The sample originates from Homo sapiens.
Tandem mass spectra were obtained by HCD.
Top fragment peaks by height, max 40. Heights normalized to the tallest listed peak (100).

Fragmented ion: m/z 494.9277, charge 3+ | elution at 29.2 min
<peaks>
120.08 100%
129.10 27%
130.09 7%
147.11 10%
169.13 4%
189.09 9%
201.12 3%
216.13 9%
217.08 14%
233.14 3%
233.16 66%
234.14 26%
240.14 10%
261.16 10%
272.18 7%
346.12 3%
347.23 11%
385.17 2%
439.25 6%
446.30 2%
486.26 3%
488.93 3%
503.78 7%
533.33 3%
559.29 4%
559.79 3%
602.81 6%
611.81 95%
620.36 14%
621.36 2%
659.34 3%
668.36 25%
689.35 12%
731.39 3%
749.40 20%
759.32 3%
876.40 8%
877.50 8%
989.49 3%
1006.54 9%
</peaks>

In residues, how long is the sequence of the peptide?
It contains 13 residues.

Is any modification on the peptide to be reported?
No, there is none to report.

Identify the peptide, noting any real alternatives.
FLSEEKESSVLSK (confidence 0.99)

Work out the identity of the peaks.
imm F = 120.08 | y1-H2O = 129.10 | y1-NH3 = 130.09 | y1 = 147.11 | internal SE-CO = 189.09 | internal LS = 201.12 | y2-H2O = 216.13 | internal SE = 217.08 | a2 = 233.16 | y2 = 234.14 | b2 = 261.16 | internal SEE = 346.12 | y3 = 347.23 | y8(2+) = 439.25 | y4 = 446.30 | prec-H2O(3+) = 488.93 | y9(2+) = 503.78 | y5 = 533.33 | y10-H2O(2+) = 559.29 | y10-NH3(2+) = 559.79 | y11-H2O(2+) = 602.81 | y11(2+) = 611.81 | y6 = 620.36 | y12-H2O(2+) = 659.34 | y12(2+) = 668.36 | y7-H2O = 731.39 | y7 = 749.40 | y8 = 877.50 | y9 = 1006.54